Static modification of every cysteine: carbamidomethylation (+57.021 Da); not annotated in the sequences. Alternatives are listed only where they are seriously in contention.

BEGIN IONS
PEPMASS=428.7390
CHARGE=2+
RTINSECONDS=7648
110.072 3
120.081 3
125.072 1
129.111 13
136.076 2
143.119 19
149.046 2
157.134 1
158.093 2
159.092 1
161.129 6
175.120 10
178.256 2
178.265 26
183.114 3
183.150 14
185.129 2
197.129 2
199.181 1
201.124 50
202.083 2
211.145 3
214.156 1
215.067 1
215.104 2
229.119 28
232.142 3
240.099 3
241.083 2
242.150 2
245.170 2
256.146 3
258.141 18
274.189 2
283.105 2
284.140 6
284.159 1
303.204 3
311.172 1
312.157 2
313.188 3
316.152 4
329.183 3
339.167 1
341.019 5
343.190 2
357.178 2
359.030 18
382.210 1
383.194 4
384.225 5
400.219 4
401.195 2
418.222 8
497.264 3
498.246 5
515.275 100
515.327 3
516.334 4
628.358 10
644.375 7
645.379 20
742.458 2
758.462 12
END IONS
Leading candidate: DLIPWGR 0.99
PTMs: none | Formula: C40H61N11O10 | Monoisotopic mass: 855.4603 Da | Cleavages seen: 5 of 6 | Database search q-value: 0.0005 | Source protein: Probable molecular chaperone small heat shock protein, hsp20 family (RHE_CH01245, Q2KAT6) | Order taken from the database: D1-L2
Explained peaks: y1 at 175.120, y2 at 232.142, y3 at 418.222, y4 at 515.275, y4++ at 258.141, y5 at 628.358, b2 at 229.119, y1-NH3 at 158.093, y3-NH3 at 401.195, y4-H2O at 497.264, y4-NH3 at 498.246, a2 at 201.124, int(IP-CO) at 183.150, int(IP) at 211.145, int(PW-CO) at 256.146, int(PW) at 284.140, immonium W at 159.092

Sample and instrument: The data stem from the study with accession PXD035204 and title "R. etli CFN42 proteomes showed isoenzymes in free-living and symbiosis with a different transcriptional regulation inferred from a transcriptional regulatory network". The sample analysed here came from Rhizobium etli CFN 42. Conditions of this sample: strain: CFN42; material: bacteroids from root nodules; setting: symbiosis with Phaseolus vulgaris; time: 18 days post-inoculation. Proteins were subjected to digestion with trypsin. How were the spectra acquired? On LTQ, using HCD.